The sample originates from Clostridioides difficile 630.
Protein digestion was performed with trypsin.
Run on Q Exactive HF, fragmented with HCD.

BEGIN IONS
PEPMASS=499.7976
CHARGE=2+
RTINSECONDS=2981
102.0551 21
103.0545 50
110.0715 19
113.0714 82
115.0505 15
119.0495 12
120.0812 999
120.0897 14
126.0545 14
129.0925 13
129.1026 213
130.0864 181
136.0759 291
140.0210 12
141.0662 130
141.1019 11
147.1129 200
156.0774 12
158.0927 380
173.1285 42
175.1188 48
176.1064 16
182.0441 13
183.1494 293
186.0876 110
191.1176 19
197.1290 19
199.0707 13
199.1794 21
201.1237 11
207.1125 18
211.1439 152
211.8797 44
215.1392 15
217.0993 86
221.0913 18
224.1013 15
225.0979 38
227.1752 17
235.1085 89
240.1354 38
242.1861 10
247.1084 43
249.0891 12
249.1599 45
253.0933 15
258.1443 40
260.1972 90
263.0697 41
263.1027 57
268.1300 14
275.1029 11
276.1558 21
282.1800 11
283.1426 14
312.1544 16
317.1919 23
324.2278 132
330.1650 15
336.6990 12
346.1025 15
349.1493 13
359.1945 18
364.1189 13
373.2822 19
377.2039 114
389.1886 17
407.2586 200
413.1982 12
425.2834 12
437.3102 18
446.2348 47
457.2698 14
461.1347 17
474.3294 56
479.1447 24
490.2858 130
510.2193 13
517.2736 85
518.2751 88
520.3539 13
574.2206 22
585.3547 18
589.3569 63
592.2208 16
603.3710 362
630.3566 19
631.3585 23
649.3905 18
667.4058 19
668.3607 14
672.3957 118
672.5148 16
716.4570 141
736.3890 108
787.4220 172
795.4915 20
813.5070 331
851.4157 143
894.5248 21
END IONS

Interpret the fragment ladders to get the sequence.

Neutral precursor mass: 997.581 Da, from m/z 499.7976 at charge 2+.

Reading the y ions from the C-terminus, with water plus a proton (19.018) as the start:
y1 147.1129: +128.0951 = K
y2 276.1558: +129.0429 = E
y3 377.2039: +101.0481 = T
y4 490.2858: +113.0819 = L/I
y5 603.3710: +113.0852 = L/I
y6 716.4570: +113.0860 = L/I
y7 813.5070: +97.0500 = P
From the last y ion to the whole peptide (MH+): 185.08 = perhaps A + N, or G + Q (order unknown)

Reading the b ions from the N-terminus, with a proton (1.007) as the start:
b2 186.0876: +185.0803 = perhaps A + N, or G + Q (order unknown)
b3 283.1426: +97.0550 = P

So far the sequence reads [185.0803 Da]PLLLTEK, with masses in place of the unread parts. Leu and Ile weigh the same, so both are written L.

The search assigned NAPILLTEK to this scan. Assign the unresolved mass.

Gap 185.0803 -> NA (185.080)
Peptide mass: 997.581 Da (calculated).

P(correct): 99%
Peak annotations: 102.0551 is Imm-E; 129.1026 is y1-18; 130.0864 is y1-17; 147.1129 is y1; 158.0927 is a2; 186.0876 is b2; 258.1443 is y2-18; 276.1558 is y2; 282.1800 is internal API; 283.1426 is b3; 324.2278 is internal PIL; 359.1945 is y3-18; 377.2039 is y3; 407.2586 is y7^2; 437.3102 is internal PILL; 457.2698 is internal LLTE; 490.2858 is y4; 603.3710 is y5; 667.4058 is internal PILLTE; 716.4570 is y6; 795.4915 is y7-18; 813.5070 is y7